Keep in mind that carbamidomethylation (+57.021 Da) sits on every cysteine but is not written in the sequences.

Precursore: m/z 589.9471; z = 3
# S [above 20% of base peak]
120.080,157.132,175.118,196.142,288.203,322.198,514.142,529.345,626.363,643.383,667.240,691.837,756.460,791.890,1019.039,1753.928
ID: GM(ox)DM(ox)TVTEDLNQIIR, 90%
Modifications: oxidation on M2 and oxidation on M4
Formula: C71H122N20O28S2
Calculated mass: 1766.8179 Da
Bond coverage: 6 of 14
Protein match: Tubulin--tyrosine ligase-like protein 12 (ttll-12, Q09512)
Precursor neutral mass: 1766.819 Da
Residues the ladder does not order: G1-V6, T7-D9, Q12-I13
What each peak is: y1 175.118, y2 288.203, y5²⁺ 322.198, y4 529.345, y5-NH3 626.363, y5 643.383, b6 667.240, y6 756.460

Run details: The biological material was derived from Caenorhabditis elegans. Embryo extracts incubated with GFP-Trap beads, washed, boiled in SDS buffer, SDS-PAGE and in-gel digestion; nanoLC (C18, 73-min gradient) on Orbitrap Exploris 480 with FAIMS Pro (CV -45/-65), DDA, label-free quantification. Recorded for this sample: material: embryos; treatment: heat stress (26 °C); extract: GFP-Trap immunoprecipitation. The peptides come from proteins digested with trypsin. Instrument used: Orbitrap Exploris 480. Fragmentation used: HCD.